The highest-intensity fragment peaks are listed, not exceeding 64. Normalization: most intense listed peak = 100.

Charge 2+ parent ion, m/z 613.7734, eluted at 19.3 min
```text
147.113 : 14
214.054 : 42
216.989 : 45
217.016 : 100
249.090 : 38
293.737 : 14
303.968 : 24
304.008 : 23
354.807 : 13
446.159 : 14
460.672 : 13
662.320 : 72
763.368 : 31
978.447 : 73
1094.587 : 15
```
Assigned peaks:
147.113: y1+
249.090: b2+
662.320: y6+
763.368: y7+
First choice: TM(ox)SQTPAMSEK
Conf.: 90%
PTMs: oxidation on M2
Formula: C48H83N13O20S2
Error: +0.3 ppm
Share of listed intensity explained: 29%
Bonds covered: 4 of 10
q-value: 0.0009
Protein match: 2-oxoglutarate dehydrogenase-like, mitochondrial (ogdhl, E7FGK9)
Position in protein: 98-108
Observed mass: 1225.532 Da

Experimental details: The sample was prepared from Danio rerio. Sample conditions: material: photoreceptor outer segments (retina); genotype: bbs1 knockout; time: adult, 5 months; extract: sucrose gradient enriched outer segments. Digest: trypsin. Tandem mass spectra were obtained on Q Exactive HF by means of HCD fragmentation.